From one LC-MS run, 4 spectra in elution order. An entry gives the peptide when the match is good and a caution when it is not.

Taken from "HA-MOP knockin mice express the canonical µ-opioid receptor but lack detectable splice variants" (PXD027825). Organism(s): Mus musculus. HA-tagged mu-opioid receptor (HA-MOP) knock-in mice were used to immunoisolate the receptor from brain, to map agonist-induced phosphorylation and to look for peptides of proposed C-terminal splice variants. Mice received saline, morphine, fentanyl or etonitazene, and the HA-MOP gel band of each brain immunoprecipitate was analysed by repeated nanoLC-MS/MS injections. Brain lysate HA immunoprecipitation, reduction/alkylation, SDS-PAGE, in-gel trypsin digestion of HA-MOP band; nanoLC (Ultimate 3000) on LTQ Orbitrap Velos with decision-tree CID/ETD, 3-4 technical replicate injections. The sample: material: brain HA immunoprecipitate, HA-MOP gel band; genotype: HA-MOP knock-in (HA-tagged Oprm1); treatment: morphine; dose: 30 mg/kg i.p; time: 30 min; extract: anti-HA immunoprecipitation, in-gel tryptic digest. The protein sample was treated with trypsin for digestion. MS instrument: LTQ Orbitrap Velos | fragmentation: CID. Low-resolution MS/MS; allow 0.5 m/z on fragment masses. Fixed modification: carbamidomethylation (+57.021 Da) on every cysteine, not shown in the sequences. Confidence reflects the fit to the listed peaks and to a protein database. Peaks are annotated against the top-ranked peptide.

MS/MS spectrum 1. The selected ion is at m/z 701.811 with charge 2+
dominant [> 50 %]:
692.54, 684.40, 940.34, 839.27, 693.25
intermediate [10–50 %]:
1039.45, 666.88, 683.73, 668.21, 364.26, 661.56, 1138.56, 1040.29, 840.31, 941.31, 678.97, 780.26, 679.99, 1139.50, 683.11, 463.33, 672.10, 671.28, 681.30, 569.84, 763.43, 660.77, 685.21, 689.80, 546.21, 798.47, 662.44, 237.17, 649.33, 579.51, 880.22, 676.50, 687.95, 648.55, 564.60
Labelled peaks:
237.17,a(2)+
364.26,b(3)+
463.33,b(4)+
546.21,b(5)-H2O+
569.84,y(11)++
668.21,y(6)+
692.54,precursor-H2O++
839.27,y(8)+
840.31,y(8)+ isotope
940.34,y(9)+
941.31,y(9)+ isotope
1039.45,y(10)+
1040.29,y(10)+ isotope
1138.56,y(11)+
1139.50,y(11)+ isotope
Top candidate: TYVVTGNM(ox)GSN(deam)DK, 0.65 or TYVVTGN(deam)M(ox)GSNDK, 0.20 or something else, 0.15
Localization is not certain.
From protein: Desmoglein-1 (DSG1, Q02413)
Organism: Homo sapiens

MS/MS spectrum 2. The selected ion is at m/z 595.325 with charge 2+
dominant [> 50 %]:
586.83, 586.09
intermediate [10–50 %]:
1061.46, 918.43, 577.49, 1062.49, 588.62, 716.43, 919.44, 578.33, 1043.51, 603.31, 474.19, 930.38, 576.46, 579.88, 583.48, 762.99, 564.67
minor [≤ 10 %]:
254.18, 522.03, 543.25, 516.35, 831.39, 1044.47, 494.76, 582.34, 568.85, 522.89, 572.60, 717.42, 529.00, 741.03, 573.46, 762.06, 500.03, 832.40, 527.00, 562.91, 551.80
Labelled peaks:
254.18,b(2)-H2O+
474.19,b(4)+
516.35,y(5)+
586.09,precursor-H2O++
603.31,y(6)+
716.43,y(7)+
717.42,y(7)+ isotope
831.39,y(8)+
832.40,y(8)+ isotope
918.43,y(9)+
919.44,y(9)+ isotope
930.38,b(9)+
1043.51,b(10)+
1061.46,y(10)+
1062.49,y(10)+ isotope
Top candidate: KE(me)SDLSGAQIK, 0.90
Elemental formula: C50H88N14O19
From protein: Lamin-B1 (Lmnb1, P14733)
Organism: Mus musculus

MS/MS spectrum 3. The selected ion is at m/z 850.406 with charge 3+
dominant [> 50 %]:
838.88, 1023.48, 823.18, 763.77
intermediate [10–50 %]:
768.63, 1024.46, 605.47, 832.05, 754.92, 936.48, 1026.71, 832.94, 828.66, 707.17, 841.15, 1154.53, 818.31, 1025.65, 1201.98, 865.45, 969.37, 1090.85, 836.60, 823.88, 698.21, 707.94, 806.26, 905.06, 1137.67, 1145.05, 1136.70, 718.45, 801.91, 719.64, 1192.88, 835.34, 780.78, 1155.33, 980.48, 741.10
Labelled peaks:
718.45,y(6)+
754.92,b(13)-H2O++
763.77,b(13)++
865.45,y(7)+
905.06,y(16)++
936.48,y(8)+
969.37,y(17)++
980.48,b(17)++
1023.48,y(9)+
1024.46,y(9)+ isotope
1090.85,y(19)++
1136.70,y(10)+
1145.05,b(20)++
1154.53,y(20)++
Top candidate: QLQELEDKQN(deam)ADISAM(ox)QDTINK, 0.60 or QLQELEDKQ(deam)NADISAM(ox)QDTINK, 0.25
Localization is not certain.
From protein: Neurofilament light polypeptide (Nefl, P08551)
Organism: Mus musculus

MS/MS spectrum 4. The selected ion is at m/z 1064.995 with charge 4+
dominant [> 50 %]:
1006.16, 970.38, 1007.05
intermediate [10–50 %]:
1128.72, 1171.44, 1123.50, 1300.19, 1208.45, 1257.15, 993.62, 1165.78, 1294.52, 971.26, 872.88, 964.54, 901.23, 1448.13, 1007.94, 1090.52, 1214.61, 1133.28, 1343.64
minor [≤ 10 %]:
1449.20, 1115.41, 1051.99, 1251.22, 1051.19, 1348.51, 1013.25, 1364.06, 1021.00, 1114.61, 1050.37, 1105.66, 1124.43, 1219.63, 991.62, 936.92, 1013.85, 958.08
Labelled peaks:
901.23,y(16)++
970.38,y(26)+++ or b(9)-H2O+
1006.16,y(18)++
1090.52,y(30)+++
1115.41,b(11)-NH3+
1123.50,b(21)++
1128.72,y(31)+++
1257.15,b(24)++ or y(34)+++
1348.51,b(13)+
Top candidate: GATEEEQQDSGSEPRGDEDDIPLGPQSNVSLLDQHQHLK selected as M+1, 0.55 or something else, 0.45